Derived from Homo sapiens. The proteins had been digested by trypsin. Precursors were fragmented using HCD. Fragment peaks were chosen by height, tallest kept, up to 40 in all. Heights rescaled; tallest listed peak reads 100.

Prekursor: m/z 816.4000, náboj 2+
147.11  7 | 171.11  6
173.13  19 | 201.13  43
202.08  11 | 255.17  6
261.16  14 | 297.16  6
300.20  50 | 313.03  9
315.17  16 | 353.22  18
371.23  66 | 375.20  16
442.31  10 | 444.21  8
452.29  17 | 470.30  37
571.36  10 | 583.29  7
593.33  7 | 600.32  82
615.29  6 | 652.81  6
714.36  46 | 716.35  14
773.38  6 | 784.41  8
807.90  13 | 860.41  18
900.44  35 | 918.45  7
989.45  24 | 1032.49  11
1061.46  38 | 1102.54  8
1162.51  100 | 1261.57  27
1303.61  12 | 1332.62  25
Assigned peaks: 147.11 y1; 261.16 y2; 375.20 y3; 600.32 y5; 1061.46 y8; 1162.51 y9; 1261.57 y10; 1332.62 y11; 716.35 y12^2; 201.13 b2; 300.20 b3; 371.23 b4; 470.30 b5; 571.36 b6; 1032.49 b9; 583.29 y5-17; 353.22 b4-18; 452.29 b5-18; 173.13 a2; 442.31 a5; 171.11 internal VA
Interpretation: SLVAVTC(cam)WN(deam)PQNNK (prob. 0.99)
Mods: carbamidomethylation on C7 and deamidation on N9; Elemental formula: C70H110N20O23S; Precursor mass error: +5.0 ppm; Protein: Kelch-like protein 29 (KLHL29, Q96CT2); Residues: 601-614; Species: Homo sapiens; Order taken from the database: S1-L2, C7-N9, P10-Q11